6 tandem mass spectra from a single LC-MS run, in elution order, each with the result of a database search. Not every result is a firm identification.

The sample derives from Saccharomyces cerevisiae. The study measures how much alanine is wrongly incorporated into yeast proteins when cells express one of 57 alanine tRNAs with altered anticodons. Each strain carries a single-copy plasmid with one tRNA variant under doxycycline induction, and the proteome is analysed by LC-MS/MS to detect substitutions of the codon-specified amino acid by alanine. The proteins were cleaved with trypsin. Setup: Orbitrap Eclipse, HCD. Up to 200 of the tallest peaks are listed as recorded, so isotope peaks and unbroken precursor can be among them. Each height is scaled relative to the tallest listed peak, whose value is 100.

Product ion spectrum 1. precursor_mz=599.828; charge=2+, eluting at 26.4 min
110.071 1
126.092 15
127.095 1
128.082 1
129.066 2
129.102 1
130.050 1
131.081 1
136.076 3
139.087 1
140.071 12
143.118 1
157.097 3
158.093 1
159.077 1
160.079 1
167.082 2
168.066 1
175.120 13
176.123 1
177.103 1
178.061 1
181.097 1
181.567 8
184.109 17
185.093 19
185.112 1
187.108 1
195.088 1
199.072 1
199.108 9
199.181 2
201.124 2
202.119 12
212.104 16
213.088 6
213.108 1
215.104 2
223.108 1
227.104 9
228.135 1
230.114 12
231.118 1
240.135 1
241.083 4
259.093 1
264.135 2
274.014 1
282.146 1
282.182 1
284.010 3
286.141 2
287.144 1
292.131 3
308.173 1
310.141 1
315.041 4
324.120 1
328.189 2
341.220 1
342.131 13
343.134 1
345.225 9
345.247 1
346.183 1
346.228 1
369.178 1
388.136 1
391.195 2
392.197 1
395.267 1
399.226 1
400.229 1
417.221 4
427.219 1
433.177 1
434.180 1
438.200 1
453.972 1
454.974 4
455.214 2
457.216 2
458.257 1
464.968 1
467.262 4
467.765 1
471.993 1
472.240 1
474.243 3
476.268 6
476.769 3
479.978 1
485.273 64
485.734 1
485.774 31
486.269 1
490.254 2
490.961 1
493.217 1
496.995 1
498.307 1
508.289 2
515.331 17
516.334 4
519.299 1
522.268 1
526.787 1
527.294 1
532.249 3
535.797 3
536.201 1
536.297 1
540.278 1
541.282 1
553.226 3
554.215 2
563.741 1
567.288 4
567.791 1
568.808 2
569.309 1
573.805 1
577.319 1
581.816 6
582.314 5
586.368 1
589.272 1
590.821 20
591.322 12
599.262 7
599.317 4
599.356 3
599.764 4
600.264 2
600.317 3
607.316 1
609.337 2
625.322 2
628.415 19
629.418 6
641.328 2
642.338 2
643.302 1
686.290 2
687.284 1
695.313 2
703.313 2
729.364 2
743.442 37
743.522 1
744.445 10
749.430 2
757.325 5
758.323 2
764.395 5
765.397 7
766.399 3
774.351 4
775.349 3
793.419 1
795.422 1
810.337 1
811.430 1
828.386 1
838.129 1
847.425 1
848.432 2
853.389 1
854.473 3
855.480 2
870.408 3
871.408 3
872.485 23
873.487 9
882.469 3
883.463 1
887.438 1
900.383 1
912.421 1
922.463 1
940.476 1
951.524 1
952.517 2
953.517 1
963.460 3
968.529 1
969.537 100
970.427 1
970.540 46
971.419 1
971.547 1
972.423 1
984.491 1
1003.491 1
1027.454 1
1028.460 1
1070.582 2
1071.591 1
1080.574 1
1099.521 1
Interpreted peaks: 175.120 (y1); 345.225 (y2); 515.331 (y3); 628.415 (y4); 743.442 (y5); 872.485 (y6); 969.537 (y7); 485.273 (y7(2+)); 1070.582 (y8); 535.797 (y8(2+)); 230.114 (b2); 158.093 (y1-NH3); 498.307 (y3-NH3); 854.473 (y6-H2O); 951.524 (y7-H2O); 952.517 (y7-NH3); 476.268 (y7-H2O(2+)); 526.787 (y8-H2O(2+)); 212.104 (b2-H2O); 213.088 (b2-NH3); 310.141 (b3-NH3); 438.200 (b4-H2O); 553.226 (b5-H2O); 554.215 (b5-NH3); 202.119 (a2); 590.821 (precursor-H2O(2+)); 181.097 (internal TP-H2O); 199.108 (internal TP); 227.104 (internal PE); 324.120 (internal PED-H2O); 341.220 (internal K[Acetyl]K[Acetyl]); 342.131 (internal PED); 399.226 (internal DLK[Acetyl]); 455.214 (internal PEDL); 625.322 (internal PEDLK[Acetyl]); 795.422 (internal PEDLK[Acetyl]K[Acetyl]); 126.092 (Imm-K(ac)-NH3); 143.118 (Imm-K(ac)); 127.095 (Imm-K(ac)-NH3 isotope); 176.123 (y1 isotope); 213.108 (b2-H2O isotope); 231.118 (b2 isotope); 343.134 (internal PED isotope); 346.228 (y2 isotope); 476.769 (y7-H2O(2+) isotope); 485.774 (y7(2+) isotope); 516.334 (y3 isotope); 536.297 (y8(2+) isotope); 591.322 (precursor-H2O(2+) isotope); 629.418 (y4 isotope); 744.445 (y5 isotope); 855.480 (y6-H2O isotope); 873.487 (y6 isotope); 953.517 (y7-NH3 isotope); 970.540 (y7 isotope); 971.547 (y7 2nd isotope); 1071.591 (y8 isotope)
Interpretation: QTPEDLK[Acetyl]K[Acetyl]R
Probability correct: 90%
Matched intensity: 65% | Backbone bonds with an ion: 8 of 8 | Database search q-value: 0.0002 | Protein's organism: Saccharomyces cerevisiae

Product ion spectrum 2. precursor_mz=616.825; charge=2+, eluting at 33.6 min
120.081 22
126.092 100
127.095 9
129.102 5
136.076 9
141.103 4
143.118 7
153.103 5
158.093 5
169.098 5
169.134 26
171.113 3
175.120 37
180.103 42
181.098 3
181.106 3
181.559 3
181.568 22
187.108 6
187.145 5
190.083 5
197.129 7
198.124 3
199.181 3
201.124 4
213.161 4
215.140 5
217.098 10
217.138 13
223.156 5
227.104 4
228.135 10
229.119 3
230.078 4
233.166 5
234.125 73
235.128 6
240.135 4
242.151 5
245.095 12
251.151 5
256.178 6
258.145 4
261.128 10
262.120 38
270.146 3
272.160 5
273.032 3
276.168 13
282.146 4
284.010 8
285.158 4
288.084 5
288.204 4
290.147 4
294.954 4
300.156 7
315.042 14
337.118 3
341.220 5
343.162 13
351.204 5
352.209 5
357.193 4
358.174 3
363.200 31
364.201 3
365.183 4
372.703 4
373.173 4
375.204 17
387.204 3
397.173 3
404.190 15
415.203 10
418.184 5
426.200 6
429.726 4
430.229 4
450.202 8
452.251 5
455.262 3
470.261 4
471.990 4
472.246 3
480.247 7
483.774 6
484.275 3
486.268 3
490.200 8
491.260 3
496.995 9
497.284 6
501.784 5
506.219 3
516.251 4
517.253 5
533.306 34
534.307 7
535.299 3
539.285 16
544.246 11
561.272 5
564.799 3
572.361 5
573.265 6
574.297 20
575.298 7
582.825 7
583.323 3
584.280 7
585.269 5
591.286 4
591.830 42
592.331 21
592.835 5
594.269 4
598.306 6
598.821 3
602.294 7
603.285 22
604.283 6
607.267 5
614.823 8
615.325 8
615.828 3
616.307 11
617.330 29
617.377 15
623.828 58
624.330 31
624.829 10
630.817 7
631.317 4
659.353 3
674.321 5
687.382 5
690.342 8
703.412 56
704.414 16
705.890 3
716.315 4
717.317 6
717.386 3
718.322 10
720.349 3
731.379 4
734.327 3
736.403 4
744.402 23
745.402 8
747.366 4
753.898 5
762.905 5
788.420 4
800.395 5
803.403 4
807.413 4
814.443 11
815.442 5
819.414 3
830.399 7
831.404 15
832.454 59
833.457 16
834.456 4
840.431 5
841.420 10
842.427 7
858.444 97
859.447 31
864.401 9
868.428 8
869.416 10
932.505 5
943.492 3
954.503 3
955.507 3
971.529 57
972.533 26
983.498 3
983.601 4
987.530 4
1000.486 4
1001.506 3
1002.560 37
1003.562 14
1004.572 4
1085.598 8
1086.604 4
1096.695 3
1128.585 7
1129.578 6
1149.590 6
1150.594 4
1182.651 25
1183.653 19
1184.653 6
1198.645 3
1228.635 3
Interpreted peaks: 175.120 (y1); 290.147 (y2); 404.190 (y3); 574.297 (y4); 744.402 (y5); 372.703 (y5(2+)); 858.444 (y6); 429.726 (y6(2+)); 971.529 (y7); 486.268 (y7(2+)); 262.120 (b2); 375.204 (b3); 659.353 (b5); 158.093 (y1-NH3); 840.431 (y6-H2O); 841.420 (y6-NH3); 954.503 (y7-NH3); 245.095 (b2-NH3); 357.193 (b3-H2O); 358.174 (b3-NH3); 234.125 (a2); 455.262 (internal NK[Acetyl]K[Acetyl]); 120.081 (Imm-F); 126.092 (Imm-K(ac)-NH3); 143.118 (Imm-K(ac)); 127.095 (Imm-K(ac)-NH3 isotope); 235.128 (a2 isotope); 430.229 (y6(2+) isotope); 575.298 (y4 isotope); 745.402 (y5 isotope); 842.427 (y6-NH3 isotope); 859.447 (y6 isotope); 955.507 (y7-NH3 isotope); 972.533 (y7 isotope)
Interpretation: NFINK[Acetyl]K[Acetyl]NDR
Probability correct: 90%
Matched intensity: 32% | Backbone bonds with an ion: 7 of 8 | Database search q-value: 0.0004 | Protein's organism: Saccharomyces cerevisiae

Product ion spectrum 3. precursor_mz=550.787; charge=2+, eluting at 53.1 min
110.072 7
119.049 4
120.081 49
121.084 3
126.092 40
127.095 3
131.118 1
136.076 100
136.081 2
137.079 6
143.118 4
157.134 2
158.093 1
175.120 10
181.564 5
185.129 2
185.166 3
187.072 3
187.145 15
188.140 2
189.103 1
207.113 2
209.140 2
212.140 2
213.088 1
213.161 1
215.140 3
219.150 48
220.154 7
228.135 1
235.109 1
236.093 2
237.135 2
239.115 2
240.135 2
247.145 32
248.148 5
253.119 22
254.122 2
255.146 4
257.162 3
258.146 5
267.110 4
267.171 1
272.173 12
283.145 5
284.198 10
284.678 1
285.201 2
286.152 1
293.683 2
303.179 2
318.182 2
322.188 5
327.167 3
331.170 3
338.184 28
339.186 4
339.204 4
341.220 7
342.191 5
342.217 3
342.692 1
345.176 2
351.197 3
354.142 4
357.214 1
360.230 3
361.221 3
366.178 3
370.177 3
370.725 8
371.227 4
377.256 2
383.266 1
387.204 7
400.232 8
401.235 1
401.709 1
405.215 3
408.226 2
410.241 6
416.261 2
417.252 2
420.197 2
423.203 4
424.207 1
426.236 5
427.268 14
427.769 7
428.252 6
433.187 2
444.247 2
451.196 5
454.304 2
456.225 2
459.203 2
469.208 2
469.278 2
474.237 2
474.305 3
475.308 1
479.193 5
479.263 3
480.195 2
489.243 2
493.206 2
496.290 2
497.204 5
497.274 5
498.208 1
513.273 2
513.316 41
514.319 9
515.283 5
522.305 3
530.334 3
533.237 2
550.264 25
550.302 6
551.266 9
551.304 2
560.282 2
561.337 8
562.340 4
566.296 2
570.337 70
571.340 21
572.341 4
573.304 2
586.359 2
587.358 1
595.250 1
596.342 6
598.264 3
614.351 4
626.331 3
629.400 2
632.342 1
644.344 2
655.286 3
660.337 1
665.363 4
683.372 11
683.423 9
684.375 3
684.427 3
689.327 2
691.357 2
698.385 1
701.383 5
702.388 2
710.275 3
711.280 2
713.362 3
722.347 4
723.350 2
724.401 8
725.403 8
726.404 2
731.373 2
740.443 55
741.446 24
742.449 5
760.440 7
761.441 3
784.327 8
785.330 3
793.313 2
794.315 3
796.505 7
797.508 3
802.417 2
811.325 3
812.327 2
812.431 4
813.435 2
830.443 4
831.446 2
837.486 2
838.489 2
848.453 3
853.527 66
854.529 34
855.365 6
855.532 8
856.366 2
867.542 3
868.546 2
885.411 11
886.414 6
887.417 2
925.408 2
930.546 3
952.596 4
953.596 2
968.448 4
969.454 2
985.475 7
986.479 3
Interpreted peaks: 253.119 (y2); 258.146 (b2); 428.252 (b3); 515.283 (b4); 614.351 (b5); 701.383 (b6); 351.197 (b6(2+)); 848.453 (b7); 235.109 (y2-H2O); 469.208 (y4-H2O); 240.135 (b2-H2O); 410.241 (b3-H2O); 497.274 (b4-H2O); 596.342 (b5-H2O); 683.372 (b6-H2O); 342.191 (b6-H2O(2+)); 830.443 (b7-H2O); 143.118 (a1); 586.359 (a5); 327.167 (internal SK[Acetyl]S-H2O); 339.204 (internal K[Acetyl]SV-H2O); 345.176 (internal SK[Acetyl]S); 357.214 (internal K[Acetyl]SV); 444.247 (internal SK[Acetyl]SV); 120.081 (Imm-F); 126.092 (Imm-K(ac)-NH3); 136.076 (Imm-Y); 121.084 (Imm-F isotope); 127.095 (Imm-K(ac)-NH3 isotope); 137.079 (Imm-Y isotope); 254.122 (y2 isotope); 342.692 (b6-H2O(2+) isotope); 684.375 (b6-H2O isotope); 702.388 (b6 isotope); 831.446 (b7-H2O isotope)
Interpretation: K[Acetyl]SK[Acetyl]SVSFYA
Probability correct: 75%

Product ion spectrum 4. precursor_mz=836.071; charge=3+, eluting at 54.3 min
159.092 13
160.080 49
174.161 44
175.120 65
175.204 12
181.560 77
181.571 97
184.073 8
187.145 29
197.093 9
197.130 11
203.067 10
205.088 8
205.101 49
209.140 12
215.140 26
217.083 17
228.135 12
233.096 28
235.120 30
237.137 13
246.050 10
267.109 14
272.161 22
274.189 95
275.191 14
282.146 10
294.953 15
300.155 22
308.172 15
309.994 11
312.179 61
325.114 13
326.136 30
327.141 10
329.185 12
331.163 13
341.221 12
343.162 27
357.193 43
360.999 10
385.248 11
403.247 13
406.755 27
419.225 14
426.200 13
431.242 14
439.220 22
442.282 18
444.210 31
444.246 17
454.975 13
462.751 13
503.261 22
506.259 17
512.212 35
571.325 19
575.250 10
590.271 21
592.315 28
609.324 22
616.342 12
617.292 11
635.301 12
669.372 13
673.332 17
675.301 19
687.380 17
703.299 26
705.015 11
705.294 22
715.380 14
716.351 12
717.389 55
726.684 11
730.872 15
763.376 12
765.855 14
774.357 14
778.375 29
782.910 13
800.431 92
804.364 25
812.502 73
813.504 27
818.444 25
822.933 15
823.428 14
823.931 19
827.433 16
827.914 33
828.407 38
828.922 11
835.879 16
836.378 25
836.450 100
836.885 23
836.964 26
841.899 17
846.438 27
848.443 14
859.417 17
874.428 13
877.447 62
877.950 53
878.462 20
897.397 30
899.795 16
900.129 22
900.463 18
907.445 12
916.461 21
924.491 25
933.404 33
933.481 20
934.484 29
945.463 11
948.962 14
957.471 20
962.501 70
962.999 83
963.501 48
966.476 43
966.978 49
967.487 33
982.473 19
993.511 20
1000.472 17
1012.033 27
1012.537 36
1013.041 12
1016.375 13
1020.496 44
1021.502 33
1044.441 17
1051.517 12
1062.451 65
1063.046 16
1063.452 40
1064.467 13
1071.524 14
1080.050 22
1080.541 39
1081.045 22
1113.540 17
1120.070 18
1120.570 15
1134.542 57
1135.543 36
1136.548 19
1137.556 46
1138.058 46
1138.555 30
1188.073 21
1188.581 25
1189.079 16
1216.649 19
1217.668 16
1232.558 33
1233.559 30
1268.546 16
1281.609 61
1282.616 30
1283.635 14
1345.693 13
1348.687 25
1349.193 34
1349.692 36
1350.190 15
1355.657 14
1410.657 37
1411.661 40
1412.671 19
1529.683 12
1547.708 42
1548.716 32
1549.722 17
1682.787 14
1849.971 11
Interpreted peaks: 175.120 (y1); 274.189 (y2); 503.261 (y4); 616.342 (y5); 717.389 (y6); 846.438 (y7); 933.481 (y8); 1020.496 (y9); 1134.542 (y10); 1281.609 (y11); 1410.657 (y12); 1547.708 (y13); 774.357 (y13(2+)); 859.417 (y14(2+)); 966.476 (y16(2+)); 1051.517 (y17(2+)); 1080.050 (y18(2+)); 1137.556 (y19(2+)); 1188.073 (y20(2+)); 233.096 (b2); 575.250 (b5); 300.155 (y5-NH3(2+)); 828.407 (y7-H2O); 1529.683 (y13-H2O); 765.855 (y13-NH3(2+)); 907.445 (y15-NH3(2+)); 957.471 (y16-H2O(2+)); 1071.524 (y18-NH3(2+)); 1355.657 (b11-NH3); 778.375 (b13-H2O(2+)); 205.101 (a2); 329.185 (internal GK[Acetyl]T); 343.162 (internal DGK[Acetyl]); 385.248 (internal K[Acetyl]TL); 444.210 (internal TDGK[Acetyl]); 275.191 (y2 isotope); 966.978 (y16(2+) isotope); 967.487 (y16(2+) 2nd isotope); 1021.502 (y9 isotope); 1135.543 (y10 isotope); 1136.548 (y10 2nd isotope); 1138.058 (y19(2+) isotope); 1138.555 (y19(2+) 2nd isotope); 1188.581 (y20(2+) isotope); 1189.079 (y20(2+) 2nd isotope); 1282.616 (y11 isotope); 1411.661 (y12 isotope); 1412.671 (y12 2nd isotope); 1548.716 (y13 isotope); 1549.722 (y13 2nd isotope)
Interpretation: MTDGK[Acetyl]TLK[Acetyl]HEFNSSETLNDVR
Probability correct: 90%
Matched intensity: 32% | Backbone bonds with an ion: 18 of 20 | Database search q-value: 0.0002 | Protein's organism: Saccharomyces cerevisiae

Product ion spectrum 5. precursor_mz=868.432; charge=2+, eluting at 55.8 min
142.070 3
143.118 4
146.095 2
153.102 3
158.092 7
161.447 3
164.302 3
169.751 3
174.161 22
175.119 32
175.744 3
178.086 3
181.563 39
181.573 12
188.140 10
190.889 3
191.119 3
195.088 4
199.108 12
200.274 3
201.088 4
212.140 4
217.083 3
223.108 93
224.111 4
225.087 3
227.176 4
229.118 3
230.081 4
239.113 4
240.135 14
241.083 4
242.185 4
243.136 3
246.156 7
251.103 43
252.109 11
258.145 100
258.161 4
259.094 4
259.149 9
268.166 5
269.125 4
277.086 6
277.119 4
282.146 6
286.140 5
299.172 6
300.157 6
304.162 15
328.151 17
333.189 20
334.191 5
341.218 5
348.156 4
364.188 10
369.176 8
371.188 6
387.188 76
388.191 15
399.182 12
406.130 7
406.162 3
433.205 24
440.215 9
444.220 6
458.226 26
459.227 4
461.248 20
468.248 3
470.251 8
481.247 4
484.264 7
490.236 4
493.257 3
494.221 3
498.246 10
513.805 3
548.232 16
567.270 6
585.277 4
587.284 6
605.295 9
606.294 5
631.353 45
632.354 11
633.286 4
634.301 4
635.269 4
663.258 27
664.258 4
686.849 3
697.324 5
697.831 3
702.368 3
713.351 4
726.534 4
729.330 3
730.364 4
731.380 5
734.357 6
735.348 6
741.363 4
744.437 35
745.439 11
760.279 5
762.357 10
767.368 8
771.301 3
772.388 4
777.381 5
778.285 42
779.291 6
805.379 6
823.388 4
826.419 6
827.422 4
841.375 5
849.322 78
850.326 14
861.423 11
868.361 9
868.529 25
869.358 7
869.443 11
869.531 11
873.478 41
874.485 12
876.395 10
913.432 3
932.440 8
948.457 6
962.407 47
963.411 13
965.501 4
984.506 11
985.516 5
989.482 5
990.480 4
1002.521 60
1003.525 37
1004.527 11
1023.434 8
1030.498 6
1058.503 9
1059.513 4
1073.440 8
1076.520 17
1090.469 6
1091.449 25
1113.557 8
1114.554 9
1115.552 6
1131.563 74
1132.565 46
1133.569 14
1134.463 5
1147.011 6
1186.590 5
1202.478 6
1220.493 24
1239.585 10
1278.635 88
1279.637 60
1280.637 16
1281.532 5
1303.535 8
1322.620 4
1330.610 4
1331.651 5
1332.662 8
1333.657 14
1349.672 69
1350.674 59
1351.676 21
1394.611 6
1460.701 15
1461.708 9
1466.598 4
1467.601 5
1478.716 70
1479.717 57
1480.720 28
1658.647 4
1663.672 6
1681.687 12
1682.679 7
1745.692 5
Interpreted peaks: 175.119 (y1); 246.156 (y2); 333.189 (y3); 461.248 (y4); 631.353 (y5); 744.437 (y6); 873.478 (y7); 1002.521 (y8); 1131.563 (y9); 1278.635 (y10); 1349.672 (y11); 1478.716 (y12); 258.145 (b2); 387.188 (b3); 458.226 (b4); 605.295 (b5); 158.092 (y1-NH3); 444.220 (y4-NH3); 984.506 (y8-H2O); 493.257 (y8-NH3(2+)); 1113.557 (y9-H2O); 1331.651 (y11-H2O); 1460.701 (y12-H2O); 240.135 (b2-H2O); 369.176 (b3-H2O); 440.215 (b4-H2O); 587.284 (b5-H2O); 201.088 (internal EA); 241.083 (internal EE-H2O); 243.136 (internal EI); 259.094 (internal EE); 277.119 (internal FE); 282.146 (internal K[Acetyl]E-H2O); 299.172 (internal K[Acetyl]Q); 300.157 (internal K[Acetyl]E); 348.156 (internal EAF); 406.162 (internal FEE); 143.118 (Imm-K(ac)); 259.149 (b2 isotope); 334.191 (y3 isotope); 388.191 (b3 isotope); 459.227 (b4 isotope); 606.294 (b5 isotope); 632.354 (y5 isotope); 745.439 (y6 isotope); 874.485 (y7 isotope); 985.516 (y8-H2O isotope); 1003.525 (y8 isotope); 1004.527 (y8 2nd isotope); 1114.554 (y9-H2O isotope); 1115.552 (y9-H2O 2nd isotope); 1132.565 (y9 isotope); 1133.569 (y9 2nd isotope); 1279.637 (y10 isotope); 1280.637 (y10 2nd isotope); 1332.662 (y11-H2O isotope); 1350.674 (y11 isotope); 1351.676 (y11 2nd isotope); 1461.708 (y12-H2O isotope); 1479.717 (y12 isotope); 1480.720 (y12 2nd isotope)
Interpretation: SK[Acetyl]EAFEEEIK[Acetyl]QSAR
Probability correct: 90%
Matched intensity: 54% | Backbone bonds with an ion: 12 of 13 | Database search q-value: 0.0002 | Protein's organism: Saccharomyces cerevisiae

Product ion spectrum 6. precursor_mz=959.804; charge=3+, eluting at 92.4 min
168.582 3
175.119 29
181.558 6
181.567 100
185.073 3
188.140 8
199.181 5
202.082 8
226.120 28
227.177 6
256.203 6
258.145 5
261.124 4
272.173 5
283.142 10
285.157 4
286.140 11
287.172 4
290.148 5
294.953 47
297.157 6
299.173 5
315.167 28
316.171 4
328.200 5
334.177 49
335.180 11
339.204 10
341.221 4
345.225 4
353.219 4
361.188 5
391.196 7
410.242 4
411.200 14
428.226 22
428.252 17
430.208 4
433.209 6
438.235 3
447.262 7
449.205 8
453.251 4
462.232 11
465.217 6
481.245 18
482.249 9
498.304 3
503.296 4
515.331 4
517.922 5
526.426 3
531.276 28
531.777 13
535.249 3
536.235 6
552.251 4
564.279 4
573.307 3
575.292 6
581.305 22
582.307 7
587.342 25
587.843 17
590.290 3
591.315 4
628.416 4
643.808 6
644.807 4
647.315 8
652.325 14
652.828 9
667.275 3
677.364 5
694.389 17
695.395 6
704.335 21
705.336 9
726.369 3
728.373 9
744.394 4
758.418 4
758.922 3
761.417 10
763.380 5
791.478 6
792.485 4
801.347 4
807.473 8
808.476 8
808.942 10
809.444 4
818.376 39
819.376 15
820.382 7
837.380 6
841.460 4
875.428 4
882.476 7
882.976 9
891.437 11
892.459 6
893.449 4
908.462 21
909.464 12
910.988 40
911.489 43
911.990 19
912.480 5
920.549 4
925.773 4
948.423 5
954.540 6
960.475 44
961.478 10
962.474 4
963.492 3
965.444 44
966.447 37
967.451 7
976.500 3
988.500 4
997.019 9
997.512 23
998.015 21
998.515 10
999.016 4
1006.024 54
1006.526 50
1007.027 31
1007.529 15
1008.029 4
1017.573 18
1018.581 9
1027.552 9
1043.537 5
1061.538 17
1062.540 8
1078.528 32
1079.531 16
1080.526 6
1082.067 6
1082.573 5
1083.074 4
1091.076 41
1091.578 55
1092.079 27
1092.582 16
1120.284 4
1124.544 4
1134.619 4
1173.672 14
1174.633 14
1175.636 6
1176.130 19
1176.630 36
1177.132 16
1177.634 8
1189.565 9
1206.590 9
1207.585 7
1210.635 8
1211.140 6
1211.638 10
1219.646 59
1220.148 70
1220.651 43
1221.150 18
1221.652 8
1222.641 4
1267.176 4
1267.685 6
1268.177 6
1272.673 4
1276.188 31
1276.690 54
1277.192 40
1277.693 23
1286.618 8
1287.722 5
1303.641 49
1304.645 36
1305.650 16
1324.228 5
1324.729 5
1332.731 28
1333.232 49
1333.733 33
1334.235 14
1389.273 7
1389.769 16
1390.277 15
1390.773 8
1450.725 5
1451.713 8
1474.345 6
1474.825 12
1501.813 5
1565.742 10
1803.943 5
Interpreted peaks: 175.119 (y1); 290.148 (y2); 391.196 (y3); 462.232 (y4); 590.290 (y5); 647.315 (y6); 704.335 (y7); 818.376 (y8); 965.444 (y9); 1078.528 (y10); 1206.590 (y11); 1303.641 (y12); 652.325 (y12(2+)); 1450.725 (y13); 1565.742 (y14); 202.082 (b2); 315.167 (b3); 428.252 (b4); 591.315 (b5); 761.417 (b6); 892.459 (b7); 801.347 (y8-NH3); 948.423 (y9-NH3); 1189.565 (y11-NH3); 1286.618 (y12-NH3); 643.808 (y12-NH3(2+)); 297.157 (b3-H2O); 410.242 (b4-H2O); 573.307 (b5-H2O); 744.394 (b6-NH3); 875.428 (b7-NH3); 481.245 (b8-H2O(2+)); 1124.544 (b9-H2O); 891.437 (b14-H2O(2+)); 287.172 (a3); 339.204 (internal PQL); 433.209 (internal K[Acetyl]DF); 447.262 (internal LYK[Acetyl]); 449.205 (internal YK[Acetyl]D); 465.217 (internal YK[Acetyl]M); 536.235 (internal SYK[Acetyl]D); 552.251 (internal YK[Acetyl]MS); 316.171 (b3 isotope); 652.828 (y12(2+) isotope); 705.336 (y7 isotope); 819.376 (y8 isotope); 820.382 (y8 2nd isotope); 966.447 (y9 isotope); 967.451 (y9 2nd isotope); 1079.531 (y10 isotope); 1080.526 (y10 2nd isotope); 1207.585 (y11 isotope); 1304.645 (y12 isotope); 1305.650 (y12 2nd isotope)
Interpretation: NSLLYK[Acetyl]MSYK[Acetyl]DFPQLFNGGQATDR
Probability correct: 90%
Matched intensity: 24% | Backbone bonds with an ion: 20 of 23 | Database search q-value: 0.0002 | Protein's organism: Saccharomyces cerevisiae